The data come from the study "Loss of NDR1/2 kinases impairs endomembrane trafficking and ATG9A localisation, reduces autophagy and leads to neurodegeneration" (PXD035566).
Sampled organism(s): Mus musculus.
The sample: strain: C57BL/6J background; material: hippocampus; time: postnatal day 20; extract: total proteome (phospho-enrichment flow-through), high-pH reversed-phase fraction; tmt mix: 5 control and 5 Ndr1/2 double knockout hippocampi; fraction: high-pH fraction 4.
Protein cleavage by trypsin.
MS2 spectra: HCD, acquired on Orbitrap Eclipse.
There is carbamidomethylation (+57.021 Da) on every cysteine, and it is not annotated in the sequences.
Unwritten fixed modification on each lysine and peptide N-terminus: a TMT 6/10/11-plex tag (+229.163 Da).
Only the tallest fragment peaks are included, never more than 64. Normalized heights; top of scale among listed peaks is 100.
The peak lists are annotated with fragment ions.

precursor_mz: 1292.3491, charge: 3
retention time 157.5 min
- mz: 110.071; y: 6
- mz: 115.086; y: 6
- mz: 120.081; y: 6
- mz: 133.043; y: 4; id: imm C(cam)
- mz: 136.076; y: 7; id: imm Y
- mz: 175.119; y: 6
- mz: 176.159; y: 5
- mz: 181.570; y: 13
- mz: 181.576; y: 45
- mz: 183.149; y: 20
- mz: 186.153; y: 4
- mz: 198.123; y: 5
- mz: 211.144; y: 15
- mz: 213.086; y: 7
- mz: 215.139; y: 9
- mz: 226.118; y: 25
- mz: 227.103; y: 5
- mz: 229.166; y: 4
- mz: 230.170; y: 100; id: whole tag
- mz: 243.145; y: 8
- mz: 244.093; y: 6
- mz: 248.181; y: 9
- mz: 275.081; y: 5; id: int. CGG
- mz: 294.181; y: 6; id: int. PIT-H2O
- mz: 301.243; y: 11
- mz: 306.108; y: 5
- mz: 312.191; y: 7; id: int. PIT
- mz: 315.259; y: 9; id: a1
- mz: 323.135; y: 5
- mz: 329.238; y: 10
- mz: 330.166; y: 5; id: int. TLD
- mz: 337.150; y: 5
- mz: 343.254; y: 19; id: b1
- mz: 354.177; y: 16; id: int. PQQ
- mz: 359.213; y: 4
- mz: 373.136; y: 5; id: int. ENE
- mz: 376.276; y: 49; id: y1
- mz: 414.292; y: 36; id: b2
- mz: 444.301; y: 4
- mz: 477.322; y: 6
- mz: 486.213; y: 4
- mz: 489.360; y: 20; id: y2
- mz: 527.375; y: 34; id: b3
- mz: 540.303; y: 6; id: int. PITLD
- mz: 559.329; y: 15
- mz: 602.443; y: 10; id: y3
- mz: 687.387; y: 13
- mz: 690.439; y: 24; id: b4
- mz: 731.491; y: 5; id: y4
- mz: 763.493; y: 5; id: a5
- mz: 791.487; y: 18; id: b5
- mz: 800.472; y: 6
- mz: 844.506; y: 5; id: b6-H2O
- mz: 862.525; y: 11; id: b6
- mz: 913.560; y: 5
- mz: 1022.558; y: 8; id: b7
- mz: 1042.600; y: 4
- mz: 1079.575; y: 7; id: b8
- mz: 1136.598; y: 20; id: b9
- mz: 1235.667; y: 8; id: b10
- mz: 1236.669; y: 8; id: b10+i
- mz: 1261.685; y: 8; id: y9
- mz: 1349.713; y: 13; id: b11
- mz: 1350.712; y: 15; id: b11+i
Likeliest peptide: LALYTACGGVNPQQCLPITLDVGTENEELLK
Confidence: 99%
Next best: none
Theoretical neutral mass: 3874.0262 Da; Precursor mass error: -0.2 ppm; Backbone bonds with an ion: 16 of 30; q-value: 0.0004